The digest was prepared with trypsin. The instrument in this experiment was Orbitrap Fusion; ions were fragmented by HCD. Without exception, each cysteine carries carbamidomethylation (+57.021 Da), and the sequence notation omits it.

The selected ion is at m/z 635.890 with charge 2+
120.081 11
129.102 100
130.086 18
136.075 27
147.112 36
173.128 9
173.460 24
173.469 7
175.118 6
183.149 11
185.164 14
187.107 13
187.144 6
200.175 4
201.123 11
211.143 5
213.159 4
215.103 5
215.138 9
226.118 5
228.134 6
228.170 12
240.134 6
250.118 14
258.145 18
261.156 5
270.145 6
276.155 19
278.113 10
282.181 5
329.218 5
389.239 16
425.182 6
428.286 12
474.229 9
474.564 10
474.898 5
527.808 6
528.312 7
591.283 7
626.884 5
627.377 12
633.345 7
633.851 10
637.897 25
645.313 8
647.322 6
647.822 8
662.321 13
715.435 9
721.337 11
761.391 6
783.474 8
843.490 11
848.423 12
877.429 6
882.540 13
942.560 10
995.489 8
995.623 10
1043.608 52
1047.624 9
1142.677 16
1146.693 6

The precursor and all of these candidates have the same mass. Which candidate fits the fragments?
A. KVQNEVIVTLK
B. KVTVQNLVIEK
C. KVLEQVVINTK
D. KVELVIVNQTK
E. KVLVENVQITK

B - KVTVQNLVIEK.

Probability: 0.99
Marked peaks: y1-H2O (129.10) | y9 (1043.61) | y1 (147.11) | y2 (276.16) | y2-H2O (258.15) | y1-NH3 (130.09) | y3 (389.24) | y10 (1142.68) | b8 (882.54) | b4 (428.29) | b2 (228.17) | precursor-NH3++ (627.38) | y7 (843.49) | b9 (995.62) | y8 (942.56) | y6 (715.44) | b7 (783.47) | precursor-H2O++ (626.88) | b3 (329.22) | b2-NH3 (211.14) | a2 (200.18)